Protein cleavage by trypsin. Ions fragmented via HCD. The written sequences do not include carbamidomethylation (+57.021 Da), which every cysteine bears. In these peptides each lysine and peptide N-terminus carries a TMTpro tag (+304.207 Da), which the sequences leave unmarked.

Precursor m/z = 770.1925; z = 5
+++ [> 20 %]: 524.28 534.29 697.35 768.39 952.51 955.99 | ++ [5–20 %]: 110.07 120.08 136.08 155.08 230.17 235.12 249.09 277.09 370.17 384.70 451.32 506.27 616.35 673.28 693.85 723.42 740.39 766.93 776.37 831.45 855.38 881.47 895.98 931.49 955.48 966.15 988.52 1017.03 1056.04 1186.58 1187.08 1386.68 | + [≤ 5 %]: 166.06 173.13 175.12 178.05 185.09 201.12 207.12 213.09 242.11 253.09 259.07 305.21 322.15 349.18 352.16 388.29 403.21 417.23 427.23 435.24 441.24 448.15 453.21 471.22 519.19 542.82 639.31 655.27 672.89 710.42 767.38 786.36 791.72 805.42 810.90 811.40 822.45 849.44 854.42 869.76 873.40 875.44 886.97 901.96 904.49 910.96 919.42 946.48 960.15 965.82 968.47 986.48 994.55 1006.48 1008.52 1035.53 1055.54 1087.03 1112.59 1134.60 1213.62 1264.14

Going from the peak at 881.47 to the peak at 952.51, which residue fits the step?
The spacing comes out at 71.04. That corresponds to alanine (A), residue mass 71.04.

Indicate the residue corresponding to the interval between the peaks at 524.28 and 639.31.
Gap: 115.03 | Match: aspartate (D) | Residue mass: 115.03

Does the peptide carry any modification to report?
Modifications to report: none.

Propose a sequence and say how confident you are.
1. GGDYALAPGSQTSDLSLPDCKVMVHDPHSLA - confident, 99%

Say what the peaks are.
768.39 b5 | 697.35 b4 | 524.28 y5 | 534.29 b3 | 955.99 y14²⁺ iso1 | 952.51 b7 | 881.47 b6 | 136.08 immonium Y | 235.12 internal PH | 955.48 y14²⁺ | 110.07 immonium H | 966.15 y24³⁺ iso1 | 740.39 a5 | 370.17 internal PGSQ | 776.37 y7 | 1056.04 y16²⁺ iso1 | 506.27 y5-H2O | 155.08 internal PG | 427.23 y4 | 242.11 internal PGS | 173.13 internal LS-CO | 352.16 internal VHD | 904.49 internal PDCKV | 201.12 internal LS | 305.21 tag ion | 322.15 internal PHS | 965.82 y24³⁺ | 1035.53 internal PDCKVM | 1006.48 y9 | 185.09 internal PD-CO | 805.42 internal PDCK | 849.44 y12²⁺ | 1055.54 y16²⁺ | 435.24 internal PHSL | 213.09 internal PD | 639.31 y6 | 875.44 y8 | 207.12 internal PH-CO | 946.48 y14-H2O²⁺ | 253.09 internal HD | 471.22 internal PGSQT

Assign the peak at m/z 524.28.
mz=524.28; ion=y5; description=the last 5 residues (PHSLA), charge 1+

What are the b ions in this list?
b3, b4, b5, b6 and b7.